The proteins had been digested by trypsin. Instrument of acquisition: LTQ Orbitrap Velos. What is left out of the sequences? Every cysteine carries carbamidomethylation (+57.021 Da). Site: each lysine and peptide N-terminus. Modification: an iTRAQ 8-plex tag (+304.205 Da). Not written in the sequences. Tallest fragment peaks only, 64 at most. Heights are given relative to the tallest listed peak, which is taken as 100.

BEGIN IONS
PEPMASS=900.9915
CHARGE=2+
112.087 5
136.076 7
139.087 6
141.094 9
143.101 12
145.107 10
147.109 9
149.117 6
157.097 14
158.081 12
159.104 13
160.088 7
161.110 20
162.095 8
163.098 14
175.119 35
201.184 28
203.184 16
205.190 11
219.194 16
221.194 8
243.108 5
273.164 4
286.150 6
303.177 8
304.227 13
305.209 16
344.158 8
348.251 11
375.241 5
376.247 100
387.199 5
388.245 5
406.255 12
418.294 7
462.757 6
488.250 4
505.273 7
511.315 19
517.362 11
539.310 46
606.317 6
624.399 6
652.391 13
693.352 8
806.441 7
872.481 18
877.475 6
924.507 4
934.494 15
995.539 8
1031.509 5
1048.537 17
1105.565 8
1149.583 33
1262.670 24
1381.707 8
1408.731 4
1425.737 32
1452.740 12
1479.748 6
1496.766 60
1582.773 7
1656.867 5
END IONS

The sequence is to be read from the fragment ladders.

The precursor at m/z 900.9915 with charge 2+ has a neutral mass of 1799.968 Da.

y ladder from the C-terminus, baseline water + proton = 19.018:
y1 175.119: +156.101 = R
y2 303.177: +128.058 = Q
y4 505.273: +202.096 = possibly A + M, or T + T
y5 606.317: +101.044 = T
y6 693.352: +87.035 = S
y7 806.441: +113.089 = L/I
y8 877.475: +71.034 = A
y9 934.494: +57.019 = G
y10 1048.537: +114.043 = N
y11 1149.583: +101.046 = T
y12 1262.670: +113.087 = L/I
y13 1425.737: +163.067 = Y
Mass difference, last y ion to MH+: 375.24 = A with the terminal +304.21

For the b series, read from the N-terminus and start from a proton (1.007):
b1 376.247: +375.240 = A with the terminal +304.21
b2 539.310: +163.063 = Y
b3 652.391: +113.081 = L/I
b ion 924.507: +272.116 = a stretch of undetermined residues
b ion 995.539: +71.032 = A

Combined: AYLTNGALST[gap 202.096]QR. These steps give only the mass of each gap. Any L could be I.

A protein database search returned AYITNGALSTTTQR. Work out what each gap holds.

202.096 = TT (calculated 202.095)
Calculated mass 1799.968 Da; observed 1799.968 Da.

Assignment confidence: 99%
Assignments: 112.087: immonium R-NH3, 136.076: immonium Y, 175.119: y1, 243.108: internal NGA, 286.150: y2-NH3, 303.177: y2, 344.158: internal TNGA, 348.251: a1, 376.247: b1, 387.199: y3-NH3, 488.250: y4-NH3, 505.273: y4, 511.315: a2, 539.310: b2, 606.317: y5, 624.399: a3, 652.391: b3, 693.352: y6, 806.441: y7, 877.475: y8, 924.507: b6, 934.494: y9, 995.539: b7, 1031.509: y10-NH3, 1048.537: y10, 1149.583: y11, 1262.670: y12, 1425.737: y13